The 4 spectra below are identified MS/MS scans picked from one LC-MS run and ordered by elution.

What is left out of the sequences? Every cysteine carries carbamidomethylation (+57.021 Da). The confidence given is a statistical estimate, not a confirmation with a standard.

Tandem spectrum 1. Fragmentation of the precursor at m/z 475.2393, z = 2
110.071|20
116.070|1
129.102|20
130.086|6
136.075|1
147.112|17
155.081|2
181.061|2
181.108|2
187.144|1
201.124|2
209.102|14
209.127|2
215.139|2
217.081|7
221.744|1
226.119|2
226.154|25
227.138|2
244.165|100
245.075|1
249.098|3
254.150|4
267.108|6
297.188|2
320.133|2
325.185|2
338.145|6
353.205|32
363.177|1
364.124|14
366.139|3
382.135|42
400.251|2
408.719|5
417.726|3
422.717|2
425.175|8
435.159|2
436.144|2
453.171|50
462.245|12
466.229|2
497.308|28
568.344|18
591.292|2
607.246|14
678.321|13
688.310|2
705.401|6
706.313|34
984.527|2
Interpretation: DEHAPGVPK (prob. 0.99)
Chemical formula: C41H64N12O14
Order taken from the database: none
Fragment assignments:
110.071|20 "immonium H"
116.070|1 "?"
129.102|20 "y1-H2O"
130.086|6 "y1-NH3"
136.075|1 "?"
147.112|17 "y1"
155.081|2 "internal PG"
181.061|2 "?"
181.108|2 "internal HA-CO"
187.144|1 "?"
201.124|2 "?"
209.102|14 "internal HA"
209.127|2 "?"
215.139|2 "?"
217.081|7 "a2"
221.744|1 "?"
226.119|2 "internal APG"
226.154|25 "y2-H2O"
227.138|2 "y2-NH3"
244.165|100 "y2"
245.075|1 "b2"
249.098|3 "internal EH-H2O"
254.150|4 "internal PGV"
267.108|6 "internal EH"
297.188|2 "?"
320.133|2 "internal EHA-H2O"
325.185|2 "internal APGV"
338.145|6 "internal EHA"
353.205|32 "y7^2+"
363.177|1 "internal HAPG"
364.124|14 "b3-H2O"
366.139|3 "?"
382.135|42 "b3"
400.251|2 "y4"
408.719|5 "y8-H2O^2+"
417.726|3 "y8^2+"
422.717|2 "?"
425.175|8 "a4"
435.159|2 "b4-H2O"
436.144|2 "?"
453.171|50 "b4"
462.245|12 "?"
466.229|2 "prec-H2O^2+"
497.308|28 "y5"
568.344|18 "y6"
591.292|2 "?"
607.246|14 "b6"
678.321|13 "a7"
688.310|2 "b7-H2O"
705.401|6 "y7"
706.313|34 "b7"
984.527|2 "?"

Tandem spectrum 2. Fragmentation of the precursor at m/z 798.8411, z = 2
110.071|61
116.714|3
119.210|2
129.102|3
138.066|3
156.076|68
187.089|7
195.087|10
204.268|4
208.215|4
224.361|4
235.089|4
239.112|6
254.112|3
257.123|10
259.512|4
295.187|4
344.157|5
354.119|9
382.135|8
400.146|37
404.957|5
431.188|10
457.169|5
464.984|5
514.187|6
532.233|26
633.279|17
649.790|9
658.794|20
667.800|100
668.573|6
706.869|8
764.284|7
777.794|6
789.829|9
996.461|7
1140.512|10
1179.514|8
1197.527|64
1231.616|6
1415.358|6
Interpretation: MMHGGSYSLTTSSTH (prob. 0.99)
Chemical formula: C65H101N19O24S2
Order taken from the database: S8-L9
Fragment assignments:
110.071|61 "immonium H"
116.714|3 "?"
119.210|2 "?"
129.102|3 "?"
138.066|3 "y1-H2O"
156.076|68 "y1"
187.089|7 "?"
195.087|10 "internal HG"
204.268|4 "?"
208.215|4 "?"
224.361|4 "?"
235.089|4 "a2"
239.112|6 "y2-H2O"
254.112|3 "?"
257.123|10 "y2"
259.512|4 "?"
295.187|4 "?"
344.157|5 "y3"
354.119|9 "?"
382.135|8 "b3-H2O"
400.146|37 "b3"
404.957|5 "?"
431.188|10 "y4"
457.169|5 "b4"
464.984|5 "?"
514.187|6 "b5"
532.233|26 "y5"
633.279|17 "y6"
649.790|9 "?"
658.794|20 "y13-H2O^2+"
667.800|100 "y13^2+"
668.573|6 "?"
706.869|8 "?"
764.284|7 "b7"
777.794|6 "?"
789.829|9 "prec-H2O^2+"
996.461|7 "y9"
1140.512|10 "y11"
1179.514|8 "y12-H2O"
1197.527|64 "y12"
1231.616|6 "?"
1415.358|6 "?"

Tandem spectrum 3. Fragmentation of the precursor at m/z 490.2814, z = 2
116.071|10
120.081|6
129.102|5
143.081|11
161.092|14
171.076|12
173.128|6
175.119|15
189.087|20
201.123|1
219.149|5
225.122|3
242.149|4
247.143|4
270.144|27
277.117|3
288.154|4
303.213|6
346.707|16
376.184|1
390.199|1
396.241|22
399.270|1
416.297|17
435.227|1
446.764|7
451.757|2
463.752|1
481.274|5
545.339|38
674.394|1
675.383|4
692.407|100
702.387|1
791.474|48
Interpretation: STVFELKR (prob. 0.99)
Chemical formula: C44H74N12O13
Order taken from the database: none
Fragment assignments:
116.071|10 "?"
120.081|6 "immonium F"
129.102|5 "?"
143.081|11 "?"
161.092|14 "a2"
171.076|12 "b2-H2O"
173.128|6 "internal TV-CO"
175.119|15 "y1"
189.087|20 "b2"
201.123|1 "internal TV"
219.149|5 "internal VF-CO"
225.122|3 "?"
242.149|4 "?"
247.143|4 "internal VF"
270.144|27 "b3-H2O"
277.117|3 "internal FE"
288.154|4 "b3"
303.213|6 "y2"
346.707|16 "y5^2+"
376.184|1 "internal VFE"
390.199|1 "internal FEL"
396.241|22 "y6^2+"
399.270|1 "y3-NH3"
416.297|17 "y3"
435.227|1 "b4"
446.764|7 "y7^2+"
451.757|2 "?"
463.752|1 "?"
481.274|5 "prec-H2O^2+"
545.339|38 "y4"
674.394|1 "y5-H2O"
675.383|4 "y5-NH3"
692.407|100 "y5"
702.387|1 "?"
791.474|48 "y6"

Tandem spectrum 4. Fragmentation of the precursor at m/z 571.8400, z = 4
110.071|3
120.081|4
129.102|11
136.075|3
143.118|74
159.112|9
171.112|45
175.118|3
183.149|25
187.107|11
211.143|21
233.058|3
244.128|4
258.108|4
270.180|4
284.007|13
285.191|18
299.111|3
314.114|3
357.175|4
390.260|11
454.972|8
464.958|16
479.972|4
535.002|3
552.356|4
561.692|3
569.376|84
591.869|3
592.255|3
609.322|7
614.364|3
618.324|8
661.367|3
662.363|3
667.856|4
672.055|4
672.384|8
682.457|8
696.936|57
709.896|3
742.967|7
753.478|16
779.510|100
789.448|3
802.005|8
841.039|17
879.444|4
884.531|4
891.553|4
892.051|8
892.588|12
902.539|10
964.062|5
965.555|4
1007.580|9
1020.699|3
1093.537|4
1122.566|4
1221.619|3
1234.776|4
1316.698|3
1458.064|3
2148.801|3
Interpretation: [Carbamyl]-IVSCTPVHLVDKLPLPIALR (prob. 0.90)
Chemical formula: C104H178N28O27S
Order taken from the database: I1-C4, P6-V7, H8-L9, V10-D11, P16-L19
Fragment assignments:
110.071|3 "immonium H"
120.081|4 "?"
129.102|11 "a1"
136.075|3 "?"
143.118|74 "?"
159.112|9 "?"
171.112|45 "?"
175.118|3 "y1"
183.149|25 "?"
187.107|11 "?"
211.143|21 "?"
233.058|3 "?"
244.128|4 "?"
258.108|4 "?"
270.180|4 "?"
284.007|13 "?"
285.191|18 "y5^2+"
299.111|3 "?"
314.114|3 "?"
357.175|4 "?"
390.260|11 "y7^2+"
454.972|8 "?"
464.958|16 "?"
479.972|4 "?"
535.002|3 "?"
552.356|4 "y5-NH3"
561.692|3 "?"
569.376|84 "y5"
591.869|3 "?"
592.255|3 "?"
609.322|7 "?"
614.364|3 "?"
618.324|8 "?"
661.367|3 "internal PVHLVD"
662.363|3 "?"
667.856|4 "?"
672.055|4 "?"
672.384|8 "?"
682.457|8 "y6"
696.936|57 "?"
709.896|3 "?"
742.967|7 "y13^2+"
753.478|16 "?"
779.510|100 "y7"
789.448|3 "?"
802.005|8 "?"
841.039|17 "y15^2+"
879.444|4 "?"
884.531|4 "?"
891.553|4 "y16^2+"
892.051|8 "y16^2+ isotope"
892.588|12 "y8"
902.539|10 "?"
964.062|5 "?"
965.555|4 "?"
1007.580|9 "?"
1020.699|3 "y9"
1093.537|4 "?"
1122.566|4 "?"
1221.619|3 "?"
1234.776|4 "y11"
1316.698|3 "?"
1458.064|3 "?"
2148.801|3 "?"

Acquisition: Sample from Homo sapiens. Acquired with HCD fragmentation.